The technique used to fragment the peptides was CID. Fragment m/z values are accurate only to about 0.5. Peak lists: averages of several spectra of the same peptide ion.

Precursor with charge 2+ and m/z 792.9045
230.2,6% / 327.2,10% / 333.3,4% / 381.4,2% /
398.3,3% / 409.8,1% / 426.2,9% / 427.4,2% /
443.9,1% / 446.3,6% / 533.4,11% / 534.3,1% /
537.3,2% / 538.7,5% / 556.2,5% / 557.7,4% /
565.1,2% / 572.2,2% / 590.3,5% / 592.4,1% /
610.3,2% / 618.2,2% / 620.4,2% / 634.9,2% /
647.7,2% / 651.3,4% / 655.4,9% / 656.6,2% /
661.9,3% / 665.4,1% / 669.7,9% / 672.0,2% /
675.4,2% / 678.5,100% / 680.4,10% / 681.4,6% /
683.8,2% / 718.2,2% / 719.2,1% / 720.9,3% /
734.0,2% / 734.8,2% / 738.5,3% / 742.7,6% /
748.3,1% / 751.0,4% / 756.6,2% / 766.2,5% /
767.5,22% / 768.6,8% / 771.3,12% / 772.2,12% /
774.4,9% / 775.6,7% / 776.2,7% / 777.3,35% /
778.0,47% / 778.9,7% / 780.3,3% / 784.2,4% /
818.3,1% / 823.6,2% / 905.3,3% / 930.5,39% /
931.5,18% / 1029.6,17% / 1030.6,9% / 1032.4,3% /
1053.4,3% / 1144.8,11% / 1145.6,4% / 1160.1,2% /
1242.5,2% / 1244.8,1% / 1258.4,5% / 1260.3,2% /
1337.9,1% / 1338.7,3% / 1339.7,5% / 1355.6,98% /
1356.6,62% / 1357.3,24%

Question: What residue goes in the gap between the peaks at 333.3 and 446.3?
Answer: A gap of 113.0 fits leucine or isoleucine (L/I), residue mass 113.1.

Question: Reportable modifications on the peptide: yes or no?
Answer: No reportable modification.

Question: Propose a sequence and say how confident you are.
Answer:
1) TKPNDVYSFSLASR - 0.99

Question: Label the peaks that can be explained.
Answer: 230.2 is b2, 327.2 is b3, 333.3 is y3, 446.3 is y4, 533.4 is y5, 534.3 is y5 M+1, 556.2 is b5, 655.4 is b6, 656.6 is b6 M+1, 678.5 is y12(2+), 680.4 is y6, 681.4 is y6 M+1, 767.5 is y7, 768.6 is y7 M+1, 930.5 is y8, 931.5 is y8 M+1, 1029.6 is y9, 1030.6 is y9 M+1, 1144.8 is y10, 1338.7 is y12-NH3, 1355.6 is y12, 1356.6 is y12 M+1

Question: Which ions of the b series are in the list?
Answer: b2, b3, b5 and b6.

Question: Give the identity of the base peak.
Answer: The peak at m/z 678.5 is the ion y12(2+), which here means the last 12 residues (PNDVYSFSLASR), charge 2+.